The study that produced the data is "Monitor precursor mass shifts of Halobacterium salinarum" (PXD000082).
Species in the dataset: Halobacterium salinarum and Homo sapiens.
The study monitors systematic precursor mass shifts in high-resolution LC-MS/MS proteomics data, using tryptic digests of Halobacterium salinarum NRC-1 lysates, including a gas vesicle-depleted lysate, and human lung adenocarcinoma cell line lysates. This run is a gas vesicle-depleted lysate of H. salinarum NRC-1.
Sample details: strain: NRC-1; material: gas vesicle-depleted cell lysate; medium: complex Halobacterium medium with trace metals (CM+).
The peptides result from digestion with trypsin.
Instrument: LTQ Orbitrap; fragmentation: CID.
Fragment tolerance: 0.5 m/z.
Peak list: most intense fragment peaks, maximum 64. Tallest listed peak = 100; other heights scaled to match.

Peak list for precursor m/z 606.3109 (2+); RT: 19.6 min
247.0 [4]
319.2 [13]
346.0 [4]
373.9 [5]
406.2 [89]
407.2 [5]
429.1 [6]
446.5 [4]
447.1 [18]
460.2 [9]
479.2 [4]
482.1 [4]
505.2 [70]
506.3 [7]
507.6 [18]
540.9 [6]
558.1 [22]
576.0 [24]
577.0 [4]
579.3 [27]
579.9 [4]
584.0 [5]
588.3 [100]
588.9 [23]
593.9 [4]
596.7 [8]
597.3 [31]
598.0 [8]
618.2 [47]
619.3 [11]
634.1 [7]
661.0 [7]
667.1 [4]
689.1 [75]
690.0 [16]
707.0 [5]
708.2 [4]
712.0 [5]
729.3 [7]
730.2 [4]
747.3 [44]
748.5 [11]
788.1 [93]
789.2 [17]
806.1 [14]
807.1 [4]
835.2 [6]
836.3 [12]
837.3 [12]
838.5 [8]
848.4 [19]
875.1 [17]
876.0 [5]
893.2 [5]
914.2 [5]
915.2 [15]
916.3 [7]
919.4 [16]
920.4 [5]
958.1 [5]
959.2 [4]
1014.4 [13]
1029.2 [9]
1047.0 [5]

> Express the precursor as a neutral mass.
With 1.00728 as the proton mass, (m/z − 1.00728) × 2 = 1210.607 Da.

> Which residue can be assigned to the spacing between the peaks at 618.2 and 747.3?
They sit 129.1 apart, and that matches glutamate (E) (residue mass 129.0).

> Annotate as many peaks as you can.
y3: 319.2
y4: 406.2
y5: 505.2
y6: 618.2
y7: 747.3
y8: 848.4
y9: 919.4
y9^2+: 460.2
y7-H2O: 729.3
b3-H2O: 346.0
b4-H2O: 447.1
parent-H2O^2+: 597.3
y4 13C: 407.2
y5 13C: 506.3
y6 13C: 619.3
y7 13C: 748.5
y9 13C: 920.4

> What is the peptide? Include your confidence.
EYATEIVSTAK, 0.99